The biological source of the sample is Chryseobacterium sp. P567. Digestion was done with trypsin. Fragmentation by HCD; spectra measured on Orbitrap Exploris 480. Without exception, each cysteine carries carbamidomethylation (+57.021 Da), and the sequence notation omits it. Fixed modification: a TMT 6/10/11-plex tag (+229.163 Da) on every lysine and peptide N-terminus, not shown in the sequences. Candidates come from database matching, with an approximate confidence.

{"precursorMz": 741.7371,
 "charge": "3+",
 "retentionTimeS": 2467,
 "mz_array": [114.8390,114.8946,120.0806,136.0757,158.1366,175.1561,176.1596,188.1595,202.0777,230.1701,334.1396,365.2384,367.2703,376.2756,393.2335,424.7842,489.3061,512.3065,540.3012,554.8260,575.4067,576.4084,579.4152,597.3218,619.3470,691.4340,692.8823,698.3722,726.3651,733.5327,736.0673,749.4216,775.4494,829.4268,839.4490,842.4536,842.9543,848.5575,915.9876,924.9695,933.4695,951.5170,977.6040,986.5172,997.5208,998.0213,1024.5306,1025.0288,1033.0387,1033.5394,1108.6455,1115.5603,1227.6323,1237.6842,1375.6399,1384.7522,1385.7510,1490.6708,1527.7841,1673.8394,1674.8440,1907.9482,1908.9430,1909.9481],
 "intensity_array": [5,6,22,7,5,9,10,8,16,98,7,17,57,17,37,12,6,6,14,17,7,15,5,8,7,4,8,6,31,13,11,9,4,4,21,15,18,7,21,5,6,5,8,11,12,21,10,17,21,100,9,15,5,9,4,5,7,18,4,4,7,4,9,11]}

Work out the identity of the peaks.
120.0806 immonium F | 136.0757 immonium Y | 230.1701 cleaved tag | 334.1396 int(FGE) | 365.2384 a1 | 367.2703 y2(2+) | 376.2756 y1 | 393.2335 b1 | 424.7842 y3(2+) | 489.3061 y4(2+) | 512.3065 a2 | 540.3012 b2 | 554.8260 y5(2+) | 597.3218 b3 | 619.3470 y6(2+) | 692.8823 y7(2+) | 698.3722 a4 | 726.3651 b4 | 733.5327 y2 | 736.0673 prec-NH3(3+) | 749.4216 y8(2+) | 839.4490 b5 | 842.4536 y10(2+) | 842.9543 y10(2+) iso1 | 848.5575 y3 | 915.9876 y11(2+) | 977.6040 y4 | 986.5172 b6 | 1108.6455 y5 | 1115.5603 b7 | 1237.6842 y6 | 1375.6399 b9 | 1384.7522 y7 | 1385.7510 y7 iso1 | 1490.6708 b10

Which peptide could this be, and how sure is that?
YFGELFEMEDKK 0.99

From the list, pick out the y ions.
y1, y2, y3, y4, y5, y6, y7, y8, y10 and y11.